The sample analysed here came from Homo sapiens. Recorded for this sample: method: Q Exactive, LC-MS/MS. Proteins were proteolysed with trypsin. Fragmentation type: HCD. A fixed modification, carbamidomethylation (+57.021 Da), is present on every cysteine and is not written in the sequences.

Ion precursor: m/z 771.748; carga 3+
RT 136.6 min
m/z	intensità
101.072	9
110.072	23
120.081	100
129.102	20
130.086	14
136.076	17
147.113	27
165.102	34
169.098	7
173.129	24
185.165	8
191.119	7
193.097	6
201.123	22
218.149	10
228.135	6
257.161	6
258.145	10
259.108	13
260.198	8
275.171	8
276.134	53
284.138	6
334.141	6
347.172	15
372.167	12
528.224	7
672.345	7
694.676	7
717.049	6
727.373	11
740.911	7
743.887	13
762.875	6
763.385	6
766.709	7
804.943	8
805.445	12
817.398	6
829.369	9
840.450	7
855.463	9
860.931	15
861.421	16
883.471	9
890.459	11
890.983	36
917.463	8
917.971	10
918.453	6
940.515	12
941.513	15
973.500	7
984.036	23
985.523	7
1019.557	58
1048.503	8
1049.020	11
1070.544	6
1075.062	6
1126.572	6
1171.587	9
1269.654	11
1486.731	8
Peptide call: FQASVATPRNAAENGAIQNLIK
P(correct): 90%
Mods: none
Calculated monoisotopic mass: 2312.2237 Da
Neutral mass: 2312.222 Da
Annotation: 147.113 (y(1) +K), 260.198 (y(2) +I), 804.943 (y(15)^2), 855.463 (y(16)^2 +T), 890.983 (y(17)^2 +A), 940.515 (y(18)^2 +V), 984.036 (y(19)^2 +S), 1019.557 (y(20)^2 +A), 276.134 (b(2) +FQ), 347.172 (b(3) +A), 672.345 (b(13)^2), 129.102 (y(1)-H2O), 130.086 (y(1)-NH3), 259.108 (b(2)-NH3), 1126.572 (b(11)-NH3), 1075.062 (b(21)-H2O^2), 228.135 (int NL), 258.145 (int ASV), 101.072 (Q immonium), 120.081 (F immonium), 805.445 (y(15)^2 M+1)